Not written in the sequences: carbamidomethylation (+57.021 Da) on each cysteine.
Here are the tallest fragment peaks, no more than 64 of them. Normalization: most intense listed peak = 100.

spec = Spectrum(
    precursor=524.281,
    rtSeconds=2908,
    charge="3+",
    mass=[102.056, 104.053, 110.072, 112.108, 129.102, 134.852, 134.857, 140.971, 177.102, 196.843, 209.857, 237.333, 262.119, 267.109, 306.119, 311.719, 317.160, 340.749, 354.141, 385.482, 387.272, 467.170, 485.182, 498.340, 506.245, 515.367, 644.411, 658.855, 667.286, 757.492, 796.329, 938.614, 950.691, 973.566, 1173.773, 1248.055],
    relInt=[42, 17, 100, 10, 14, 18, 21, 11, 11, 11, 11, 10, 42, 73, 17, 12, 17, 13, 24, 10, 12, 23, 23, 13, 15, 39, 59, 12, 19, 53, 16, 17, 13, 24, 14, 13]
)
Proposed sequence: HESMISELEVRLK
Confidence: very strong, 99%
Chemical formula: C67H115N19O22S | Calculated mass: 1569.8185 Da | Share of listed intensity explained: 63% | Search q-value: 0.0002 | Protein: Myosin-11 (Myh11, O08638) | Residues the ladder does not order: H1-E2, S6-E7, V10-K13
What each peak is:
515.37	y4
644.41	y5
757.49	y6
973.57	y8
267.11	b2
354.14	b3
485.18	b4
129.10	y1-H2O
498.34	y4-NH3
467.17	b4-H2O
667.29	b6-H2O
796.33	b7-H2O
102.06	imm. E
104.05	imm. M
110.07	imm. H

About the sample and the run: The sample was prepared from Mus musculus. For digestion, trypsin was used. The spectra were recorded with HCD fragmentation.